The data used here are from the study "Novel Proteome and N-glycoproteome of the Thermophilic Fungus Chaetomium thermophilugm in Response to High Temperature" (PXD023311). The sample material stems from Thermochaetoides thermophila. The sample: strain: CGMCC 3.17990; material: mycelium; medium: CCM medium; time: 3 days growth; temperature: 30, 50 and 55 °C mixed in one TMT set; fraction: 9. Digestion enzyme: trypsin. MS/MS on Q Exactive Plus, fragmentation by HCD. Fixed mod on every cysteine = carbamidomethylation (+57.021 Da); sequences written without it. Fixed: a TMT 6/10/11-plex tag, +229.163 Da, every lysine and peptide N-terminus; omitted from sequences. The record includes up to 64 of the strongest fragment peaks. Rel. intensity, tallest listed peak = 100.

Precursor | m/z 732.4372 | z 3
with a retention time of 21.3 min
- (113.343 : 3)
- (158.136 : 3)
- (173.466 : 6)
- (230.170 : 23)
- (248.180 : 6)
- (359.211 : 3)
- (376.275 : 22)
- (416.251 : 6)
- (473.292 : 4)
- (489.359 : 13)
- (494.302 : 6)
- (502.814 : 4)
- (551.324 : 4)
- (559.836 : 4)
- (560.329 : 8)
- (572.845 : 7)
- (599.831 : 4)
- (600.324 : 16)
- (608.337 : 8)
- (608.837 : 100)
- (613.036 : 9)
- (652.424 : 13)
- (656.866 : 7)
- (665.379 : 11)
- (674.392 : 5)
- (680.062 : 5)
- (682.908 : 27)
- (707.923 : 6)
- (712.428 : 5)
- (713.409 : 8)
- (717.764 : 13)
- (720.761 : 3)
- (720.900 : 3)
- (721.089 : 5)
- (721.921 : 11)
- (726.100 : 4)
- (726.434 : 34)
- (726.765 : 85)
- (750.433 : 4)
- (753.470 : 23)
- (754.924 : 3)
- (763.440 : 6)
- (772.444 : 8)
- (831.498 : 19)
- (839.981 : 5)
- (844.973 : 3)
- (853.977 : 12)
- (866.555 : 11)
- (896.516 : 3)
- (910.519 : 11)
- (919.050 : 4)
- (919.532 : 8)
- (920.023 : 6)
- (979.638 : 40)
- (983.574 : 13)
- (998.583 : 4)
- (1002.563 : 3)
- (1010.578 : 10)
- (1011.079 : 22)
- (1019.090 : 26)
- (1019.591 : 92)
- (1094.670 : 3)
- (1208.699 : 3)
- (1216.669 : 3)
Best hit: EKDRNDLITYLK
Assignment confidence: 99%
PTMs: only the fixed ones
Formula: C90[13C]12H170N21[15N]3O28
Calculated monoisotopic mass: 2194.2930 Da
Precursor mass error: -1.5 ppm
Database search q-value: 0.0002
Stretches of unproven order: K2-D3
Annotation: 376.28 [y1 +K], 489.36 [y2 +L], 652.42 [y3 +Y], 753.47 [y4 +T], 866.56 [y5 +I], 979.64 [y6 +L], 1094.67 [y7 +D], 1208.70 [y8 +N], 682.91 [y9 2+ +R], 919.05 [y11 2+ +KD], 613.04 [y11 3+], 359.21 [b1 +E], 831.50 [b3 +KD], 416.25 [b3 2+], 494.30 [b4 2+ +R], 551.32 [b5 2+ +N], 1216.67 [b6 +D], 608.84 [b6 2+], 665.38 [b7 2+ +L], 721.92 [b8 2+ +I], 772.44 [b9 2+ +T], 853.98 [b10 2+ +Y], 910.52 [b11 2+ +L], 674.39 [y9-NH3 2+], 599.83 [b6-H2O 2+], 600.32 [b6-NH3 2+], 656.87 [b7-NH3 2+], 713.41 [b8-NH3 2+], 763.44 [b9-H2O 2+], 844.97 [b10-H2O 2+], 726.43 [prec-H2O 3+], 726.77 [prec-NH3 3+], 473.29 [internal KD], 230.17 [tag ion]